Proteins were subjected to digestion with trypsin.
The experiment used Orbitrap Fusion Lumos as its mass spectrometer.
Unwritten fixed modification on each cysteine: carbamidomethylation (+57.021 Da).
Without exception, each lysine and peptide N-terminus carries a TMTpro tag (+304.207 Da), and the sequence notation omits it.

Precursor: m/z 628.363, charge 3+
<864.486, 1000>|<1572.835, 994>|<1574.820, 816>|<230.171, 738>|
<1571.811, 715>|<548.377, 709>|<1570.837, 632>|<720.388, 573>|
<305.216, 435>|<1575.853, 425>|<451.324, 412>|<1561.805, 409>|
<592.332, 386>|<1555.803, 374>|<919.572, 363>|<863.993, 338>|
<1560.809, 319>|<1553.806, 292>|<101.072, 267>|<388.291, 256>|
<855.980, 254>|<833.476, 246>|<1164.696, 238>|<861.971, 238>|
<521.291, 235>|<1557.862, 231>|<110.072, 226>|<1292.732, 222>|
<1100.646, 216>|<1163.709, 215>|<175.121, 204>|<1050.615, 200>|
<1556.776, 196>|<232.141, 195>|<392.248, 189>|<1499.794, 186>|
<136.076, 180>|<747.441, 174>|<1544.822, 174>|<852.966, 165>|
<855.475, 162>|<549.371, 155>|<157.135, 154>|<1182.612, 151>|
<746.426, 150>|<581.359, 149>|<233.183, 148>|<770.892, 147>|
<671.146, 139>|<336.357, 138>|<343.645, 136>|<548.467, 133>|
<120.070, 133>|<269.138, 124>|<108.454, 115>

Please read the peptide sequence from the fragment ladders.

Charge 3+ and m/z 628.363 put the neutral mass of the precursor at 1882.067 Da.

From a start of water plus a proton (19.018), the y ions read from the C-terminal end:
y1 451.324: +432.306 = K(+304.21)
y2 548.377: +97.053 = P
y(n) 919.572: +371.195 = a gap, left open
y(n) 1050.615: +131.043 = M
y(n) 1163.709: +113.094 = L/I
From the final y ion to the whole peptide (MH+): 719.37 = a gap, left open

b series, N-terminal residue first, counted from a proton (1.007):
b1 392.248: +391.241 = S with the terminal +304.21
b2 521.291: +129.043 = E
b3 592.332: +71.041 = A
b4 720.388: +128.056 = Q
b5 833.476: +113.088 = L/I

Partial sequence: SEAQLM[371.195 Da]PK. I and L are not distinguished.

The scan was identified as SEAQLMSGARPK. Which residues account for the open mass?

- SGAR: calculated 371.192, observed 371.195
Peptide mass: 1882.059 Da (calculated).

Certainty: 99%
Peak annotations:
| m/z | ion |
|---|---|
| 101.072 | imm. Q |
| 305.216 | whole tag |
| 392.248 | b1+ |
| 451.324 | y1+ |
| 521.291 | b2+ |
| 548.377 | y2+ |
| 592.332 | b3+ |
| 720.388 | b4+ |
| 746.426 | y11++ |
| 833.476 | b5+ |
| 919.572 | y6+ |
| 1050.615 | y7+ |
| 1163.709 | y8+ |